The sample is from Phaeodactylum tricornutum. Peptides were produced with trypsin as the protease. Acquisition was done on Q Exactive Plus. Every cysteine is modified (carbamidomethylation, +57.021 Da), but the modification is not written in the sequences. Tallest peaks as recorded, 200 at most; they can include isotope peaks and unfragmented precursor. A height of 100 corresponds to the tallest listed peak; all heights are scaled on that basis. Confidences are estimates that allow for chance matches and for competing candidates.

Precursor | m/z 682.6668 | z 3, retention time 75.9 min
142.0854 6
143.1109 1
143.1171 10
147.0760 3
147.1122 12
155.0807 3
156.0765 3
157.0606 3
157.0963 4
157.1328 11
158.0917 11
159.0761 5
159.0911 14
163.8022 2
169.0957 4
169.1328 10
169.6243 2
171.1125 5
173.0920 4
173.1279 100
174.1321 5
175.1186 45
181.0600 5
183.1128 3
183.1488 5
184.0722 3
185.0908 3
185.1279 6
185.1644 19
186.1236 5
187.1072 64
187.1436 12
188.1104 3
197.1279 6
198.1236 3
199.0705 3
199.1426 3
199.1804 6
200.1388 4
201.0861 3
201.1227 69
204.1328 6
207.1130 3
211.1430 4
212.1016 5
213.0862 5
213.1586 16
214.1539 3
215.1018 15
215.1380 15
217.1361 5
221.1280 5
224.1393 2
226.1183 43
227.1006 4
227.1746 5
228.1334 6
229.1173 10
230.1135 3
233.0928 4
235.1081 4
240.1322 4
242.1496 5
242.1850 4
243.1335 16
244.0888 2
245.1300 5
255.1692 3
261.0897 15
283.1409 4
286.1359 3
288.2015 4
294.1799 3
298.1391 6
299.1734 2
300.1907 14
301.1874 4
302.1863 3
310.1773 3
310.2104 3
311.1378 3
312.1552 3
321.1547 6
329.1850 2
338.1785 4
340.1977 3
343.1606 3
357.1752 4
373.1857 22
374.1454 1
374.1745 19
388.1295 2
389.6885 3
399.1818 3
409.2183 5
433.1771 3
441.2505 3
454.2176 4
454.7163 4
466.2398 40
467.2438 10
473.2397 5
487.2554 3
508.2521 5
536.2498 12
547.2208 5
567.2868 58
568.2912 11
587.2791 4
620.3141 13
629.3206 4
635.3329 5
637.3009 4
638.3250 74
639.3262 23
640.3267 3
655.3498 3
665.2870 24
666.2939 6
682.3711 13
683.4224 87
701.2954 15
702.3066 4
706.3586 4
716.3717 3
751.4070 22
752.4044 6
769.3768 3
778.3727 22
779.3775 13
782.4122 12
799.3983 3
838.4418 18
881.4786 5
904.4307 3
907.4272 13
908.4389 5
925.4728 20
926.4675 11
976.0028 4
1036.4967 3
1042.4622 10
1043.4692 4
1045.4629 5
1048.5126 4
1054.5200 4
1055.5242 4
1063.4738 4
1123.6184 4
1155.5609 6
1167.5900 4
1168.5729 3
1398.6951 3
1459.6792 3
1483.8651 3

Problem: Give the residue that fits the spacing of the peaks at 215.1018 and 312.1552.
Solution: The match is proline (P): gap 97.0534, residue mass 97.0528.

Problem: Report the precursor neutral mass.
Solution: It comes to 2044.979 Da, via (m/z − 1.00728) × 3.

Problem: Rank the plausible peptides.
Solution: DVPQFYELESSLATGAYR
Match probability: 0.99
Lower-ranked matches: none close

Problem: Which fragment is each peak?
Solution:
* 158.0917 = y1-NH3
* 175.1186 = y1
* 187.1072 = a2
* 188.1104 = a2 iso1
* 212.1016 = int(ATG-H2O)
* 215.1018 = b2
* 230.1135 = int(ATG)
* 312.1552 = b3
* 321.1547 = y2-NH3
* 338.1785 = y2
* 373.1857 = int(PQF)
* 409.2183 = y3
* 466.2398 = y4
* 467.2438 = y4 iso1
* 536.2498 = int(PQFY)
* 567.2868 = y5
* 568.2912 = y5 iso1
* 587.2791 = b5
* 620.3141 = y6-H2O
* 638.3250 = y6
* 639.3262 = y6 iso1
* 640.3267 = y6 iso2
* 665.2870 = int(PQFYE)
* 666.2939 = int(PQFYE) iso1
* 751.4070 = y7
* 752.4044 = y7 iso1
* 778.3727 = int(PQFYEL)
* 779.3775 = int(PQFYEL) iso1
* 838.4418 = y8
* 925.4728 = y9
* 1036.4967 = y10-H2O
* 1054.5200 = y10
* 1055.5242 = y10 iso1
* 1167.5900 = y11

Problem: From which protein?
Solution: Sec1-like protein (PTTT1_LOCUS5415, A0A8J9SEQ2), residues 182 to 199.

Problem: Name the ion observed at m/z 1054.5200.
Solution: m/z: 1054.5200 | Ion: y10 | Description: the last 10 residues (ESSLATGAYR), charge 1+

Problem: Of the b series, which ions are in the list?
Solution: b2, b3 and b5.